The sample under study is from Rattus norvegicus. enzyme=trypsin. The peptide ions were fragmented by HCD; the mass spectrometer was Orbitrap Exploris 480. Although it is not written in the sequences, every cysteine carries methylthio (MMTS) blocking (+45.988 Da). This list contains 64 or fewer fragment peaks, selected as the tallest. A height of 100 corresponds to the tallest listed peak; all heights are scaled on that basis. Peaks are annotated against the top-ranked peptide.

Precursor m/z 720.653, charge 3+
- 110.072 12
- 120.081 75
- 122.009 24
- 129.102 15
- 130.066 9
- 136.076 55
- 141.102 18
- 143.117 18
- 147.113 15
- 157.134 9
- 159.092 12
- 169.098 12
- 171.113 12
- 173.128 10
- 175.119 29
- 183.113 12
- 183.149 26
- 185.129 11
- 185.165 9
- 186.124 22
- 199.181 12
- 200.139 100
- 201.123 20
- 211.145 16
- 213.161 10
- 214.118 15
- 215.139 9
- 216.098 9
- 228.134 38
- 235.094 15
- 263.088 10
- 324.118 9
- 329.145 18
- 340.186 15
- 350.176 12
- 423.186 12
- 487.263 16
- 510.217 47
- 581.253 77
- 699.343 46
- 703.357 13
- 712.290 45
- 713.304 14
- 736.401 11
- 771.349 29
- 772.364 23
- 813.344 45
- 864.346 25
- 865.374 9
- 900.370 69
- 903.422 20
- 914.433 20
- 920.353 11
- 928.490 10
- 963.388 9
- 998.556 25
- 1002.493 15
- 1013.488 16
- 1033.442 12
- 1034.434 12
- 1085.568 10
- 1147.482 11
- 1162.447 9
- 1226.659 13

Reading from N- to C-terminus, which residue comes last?
Arginine, i.e. R.

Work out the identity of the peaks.
175.12 y1 | 324.12 y2 | 423.19 y3 | 510.22 y4 | 581.25 y5 | 712.29 y6 | 813.34 y7 | 900.37 y8 | 1162.45 y10 | 228.13 b2 | 1147.48 b10 | 200.14 a2 | 340.19 int PIE

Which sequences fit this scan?
1. NLPIENTTDCLSTMASVCR [99%]